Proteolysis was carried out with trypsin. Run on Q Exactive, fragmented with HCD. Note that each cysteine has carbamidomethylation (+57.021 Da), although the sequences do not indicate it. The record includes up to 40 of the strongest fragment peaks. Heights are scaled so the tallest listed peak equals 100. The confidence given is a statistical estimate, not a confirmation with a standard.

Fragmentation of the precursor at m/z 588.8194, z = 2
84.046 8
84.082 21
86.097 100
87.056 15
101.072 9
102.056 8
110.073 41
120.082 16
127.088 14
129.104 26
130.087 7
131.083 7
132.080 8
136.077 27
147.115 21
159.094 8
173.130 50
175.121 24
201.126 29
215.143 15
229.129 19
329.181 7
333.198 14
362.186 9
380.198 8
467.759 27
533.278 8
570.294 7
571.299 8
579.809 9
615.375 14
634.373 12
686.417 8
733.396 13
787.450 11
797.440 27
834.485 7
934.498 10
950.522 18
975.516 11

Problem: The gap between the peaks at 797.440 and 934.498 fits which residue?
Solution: Between the peaks lies a gap of 137.058, matching histidine (H), for which the residue mass is 137.059.

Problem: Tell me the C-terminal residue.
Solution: R, that is, arginine.

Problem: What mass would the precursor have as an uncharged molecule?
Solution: The m/z less the proton mass (1.00728), all multiplied by 2, is 1175.624 Da.

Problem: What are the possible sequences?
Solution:
- ELHYQAFLR, probability 0.99

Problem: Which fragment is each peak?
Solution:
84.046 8 imm E-H2O
84.082 21 ?
86.097 100 imm L/I
87.056 15 ?
101.072 9 imm Q
102.056 8 a(1)
110.073 41 imm H
120.082 16 imm F
127.088 14 ?
129.104 26 ?
130.087 7 ?
131.083 7 ?
132.080 8 ?
136.077 27 imm Y
147.115 21 ?
159.094 8 ?
173.130 50 ?
175.121 24 y(1)
201.126 29 ?
215.143 15 a(2)
229.129 19 ?
329.181 7 ?
333.198 14 ?
362.186 9 b(3)-H2O
380.198 8 b(3)
467.759 27 ?
533.278 8 ?
570.294 7 ?
571.299 8 ?
579.809 9 precursor-H2O 2+
615.375 14 ?
634.373 12 y(5)
686.417 8 ?
733.396 13 ?
787.450 11 ?
797.440 27 y(6)
834.485 7 ?
934.498 10 y(7)
950.522 18 ?
975.516 11 ?

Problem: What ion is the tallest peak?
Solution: m/z 86.097 is imm L/I: the immonium ion of leucine or isoleucine.

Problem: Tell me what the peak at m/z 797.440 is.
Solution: The m/z 797.440 peak is y(6), meaning the last 6 residues (YQAFLR), charge 1+.

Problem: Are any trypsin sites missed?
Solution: Missed sites: 0.

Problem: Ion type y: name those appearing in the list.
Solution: y1, y5, y6 and y7.